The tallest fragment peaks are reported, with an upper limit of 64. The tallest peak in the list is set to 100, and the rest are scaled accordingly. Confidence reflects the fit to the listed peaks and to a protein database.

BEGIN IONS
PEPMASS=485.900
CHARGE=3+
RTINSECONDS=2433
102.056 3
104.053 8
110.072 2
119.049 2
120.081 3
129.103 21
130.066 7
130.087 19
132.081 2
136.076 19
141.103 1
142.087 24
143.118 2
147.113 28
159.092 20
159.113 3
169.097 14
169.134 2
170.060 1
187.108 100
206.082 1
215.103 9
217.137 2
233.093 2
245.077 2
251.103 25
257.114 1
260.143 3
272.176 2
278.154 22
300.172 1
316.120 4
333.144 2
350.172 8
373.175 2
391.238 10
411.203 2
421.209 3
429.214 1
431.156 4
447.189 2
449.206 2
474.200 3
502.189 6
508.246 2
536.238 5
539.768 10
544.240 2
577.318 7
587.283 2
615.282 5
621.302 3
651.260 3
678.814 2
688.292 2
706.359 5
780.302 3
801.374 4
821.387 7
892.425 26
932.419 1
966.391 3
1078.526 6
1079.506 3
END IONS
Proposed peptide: VDYK(+58.01)ADEWLMK
Chance of being right: 0.75
Interpreted peaks: y1 at 147.113, y2 at 278.154, y3 at 391.238, y4 at 577.318, y5 at 706.359, y6 at 821.387, y7 at 892.425, y8 at 1078.526, y8++ at 539.768, y9++ at 621.302, y10++ at 678.814, b2 at 215.103, y1-H2O at 129.103, y1-NH3 at 130.087, y2-H2O at 260.143, a2 at 187.108, a3 at 350.172, DE internal at 245.077, WL-CO internal at 272.176, WL internal at 300.172, K(+58.01)AD internal at 373.175, EWL-H2O internal at 411.203, YK(+58.01)A internal at 421.209, EWL internal at 429.214, DEW internal at 431.156, DYK(+58.01)A internal at 536.238, DEWL internal at 544.240, immonium E at 102.056, immonium M at 104.053, immonium Y at 136.076, immonium W at 159.092

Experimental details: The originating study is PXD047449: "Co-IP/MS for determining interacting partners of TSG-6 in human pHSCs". The sample was obtained from Homo sapiens. Cleaved with trypsin. Instrument used: Orbitrap Fusion. Fragmentation used: HCD.